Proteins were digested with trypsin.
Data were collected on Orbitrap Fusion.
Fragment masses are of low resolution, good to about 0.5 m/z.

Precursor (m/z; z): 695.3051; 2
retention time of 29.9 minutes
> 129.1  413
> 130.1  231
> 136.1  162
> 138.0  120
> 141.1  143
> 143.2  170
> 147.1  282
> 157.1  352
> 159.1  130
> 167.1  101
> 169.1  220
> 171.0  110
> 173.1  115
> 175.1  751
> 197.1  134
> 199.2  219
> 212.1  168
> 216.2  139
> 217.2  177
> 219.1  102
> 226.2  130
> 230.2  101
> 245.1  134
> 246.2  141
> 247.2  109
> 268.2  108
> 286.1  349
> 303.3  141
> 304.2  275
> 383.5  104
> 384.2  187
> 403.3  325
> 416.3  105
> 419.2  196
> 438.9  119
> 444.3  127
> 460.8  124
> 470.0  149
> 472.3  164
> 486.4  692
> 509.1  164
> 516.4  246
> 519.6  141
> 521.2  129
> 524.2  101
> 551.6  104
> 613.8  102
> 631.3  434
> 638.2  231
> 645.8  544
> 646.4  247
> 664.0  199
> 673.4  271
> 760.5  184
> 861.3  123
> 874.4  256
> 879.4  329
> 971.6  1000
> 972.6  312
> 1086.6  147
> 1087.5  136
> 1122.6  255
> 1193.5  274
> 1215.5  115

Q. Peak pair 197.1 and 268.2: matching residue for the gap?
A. Measured gap 71.1 versus residue mass 71.0: a match to alanine (A).

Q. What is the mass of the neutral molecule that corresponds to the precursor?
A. 1388.596 Da = 2 × (m/z − 1.00728).

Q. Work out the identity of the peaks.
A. 175.1 y1 +R, 521.2 y5, 383.5 y7²⁺ +DE, 879.4 y8 +N, 1122.6 y10 +GW, 1193.5 y11 +A, 645.8 y12²⁺ +P, 197.1 b2 +VP, 268.2 b3 +A, 1215.5 b12, 157.1 y1-H2O, 416.3 y4-H2O, 169.1 a2, 159.1 immonium W

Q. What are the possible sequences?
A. VPAGWNDESGSDR
Reliability: confident

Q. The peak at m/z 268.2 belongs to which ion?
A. At m/z 268.2 the ion is b3, which denotes the first 3 residues (VPA), charge 1+.

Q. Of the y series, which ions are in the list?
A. y1, y5, y7, y8, y10, y11 and y12.